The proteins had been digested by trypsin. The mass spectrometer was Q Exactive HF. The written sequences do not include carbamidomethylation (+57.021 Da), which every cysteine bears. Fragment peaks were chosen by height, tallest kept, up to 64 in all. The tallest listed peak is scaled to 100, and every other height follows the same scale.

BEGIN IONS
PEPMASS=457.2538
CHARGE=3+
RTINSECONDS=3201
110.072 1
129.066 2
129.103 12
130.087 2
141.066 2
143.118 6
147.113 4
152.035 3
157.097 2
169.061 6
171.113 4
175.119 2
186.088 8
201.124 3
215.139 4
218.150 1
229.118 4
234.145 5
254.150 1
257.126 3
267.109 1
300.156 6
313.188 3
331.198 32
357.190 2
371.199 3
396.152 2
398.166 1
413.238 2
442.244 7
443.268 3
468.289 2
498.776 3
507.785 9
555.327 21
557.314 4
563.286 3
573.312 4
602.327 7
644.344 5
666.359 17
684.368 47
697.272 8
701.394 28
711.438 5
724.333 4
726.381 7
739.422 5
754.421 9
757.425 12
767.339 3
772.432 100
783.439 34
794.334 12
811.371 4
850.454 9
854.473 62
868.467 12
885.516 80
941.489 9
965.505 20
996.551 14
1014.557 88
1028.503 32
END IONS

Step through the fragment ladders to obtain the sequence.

The neutral mass of the precursor (m/z 457.2538, 3+) is 1368.740 Da.

y ions in order from the C-terminus, measured from water plus a proton (19.018):
y1 147.113: +128.095 = K
y2 234.145: +87.032 = S
y3 331.198: +97.053 = P
y5 602.327: +271.129 = tentatively D + R, order unknown
y6 701.394: +99.067 = V
y7 772.432: +71.038 = A
y8 885.516: +113.084 = L/I
y9 1014.557: +129.041 = E
From the last y ion to the intact peptide (MH+): 355.19 = a stretch of undetermined residues

With a proton (1.007) as the starting point, the b ladder from the N-terminus reads:
b2 186.088: +185.081 = tentatively A + N, or G + Q, order unknown
b3 257.126: +71.038 = A

Joining the ladders at b 257.126 and y 1014.557: 99.07 = V

So far the sequence reads [185.081]AVELAV[271.129]PSK, with masses in place of the unread parts. Mass does not tell L from I, so L stands for either.

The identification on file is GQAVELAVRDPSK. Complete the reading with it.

The gap of 185.081 is GQ, calculated 185.080.
The gap of 271.129 is RD, calculated 271.128.
The whole peptide comes to 1368.736 Da, against 1368.740 measured.

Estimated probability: 99%
Peak labels:
* 147.113 = y1+
* 234.145 = y2+
* 331.198 = y3+
* 602.327 = y5+
* 701.394 = y6+
* 772.432 = y7+
* 885.516 = y8+
* 1014.557 = y9+
* 507.785 = y9++
* 557.314 = y10++
* 186.088 = b2+
* 257.126 = b3+
* 129.103 = y1-H2O+
* 130.087 = y1-NH3+
* 313.188 = y3-H2O+
* 157.097 = y3-H2O++
* 684.368 = y6-NH3+
* 754.421 = y7-H2O+
* 996.551 = y9-H2O+
* 498.776 = y9-H2O++
* 169.061 = b2-NH3+
* 143.118 = int. AV-CO
* 171.113 = int. AV
* 201.124 = int. VE-CO
* 229.118 = int. VE
* 300.156 = int. AVE
* 413.238 = int. AVEL
* 442.244 = int. AVRD